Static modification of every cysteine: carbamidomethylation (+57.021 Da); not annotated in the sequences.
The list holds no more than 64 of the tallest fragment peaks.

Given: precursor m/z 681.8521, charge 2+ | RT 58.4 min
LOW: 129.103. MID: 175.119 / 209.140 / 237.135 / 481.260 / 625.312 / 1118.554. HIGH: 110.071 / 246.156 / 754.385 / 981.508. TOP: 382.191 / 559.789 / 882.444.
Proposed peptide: LMHVQHELEAR
Estimated confidence: 0.99
Next best: none close
Modified residues: none
Formula: C58H95N19O17S
Calculated mass: 1361.6874 Da
Mass error: +1.6 ppm
Matched intensity: 98%
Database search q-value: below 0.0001
Source protein: ATP-binding protein Uup (uup, Q88L06)
Organism: Pseudomonas putida
Fragment matches: 110.071 immonium H | 175.119 y(1)+ | 209.140 int HV-CO | 237.135 int HV | 246.156 y(2)+ | 382.191 b(3)+ | 481.260 b(4)+ | 559.789 y(9)++ | 625.312 y(10)++ | 754.385 y(6)+ | 882.444 y(7)+ | 981.508 y(8)+

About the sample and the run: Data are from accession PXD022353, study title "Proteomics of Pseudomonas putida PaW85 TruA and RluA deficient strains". The sample material stems from Pseudomonas putida KT2440. Sample details: strain: PaW85 (KT2440 isogenic); material: whole cells; genotype: rluA deletion; medium: M9 glucose + casamino acids; time: mid-log phase. The peptides result from digestion with trypsin. MS/MS acquired on LTQ Orbitrap XL.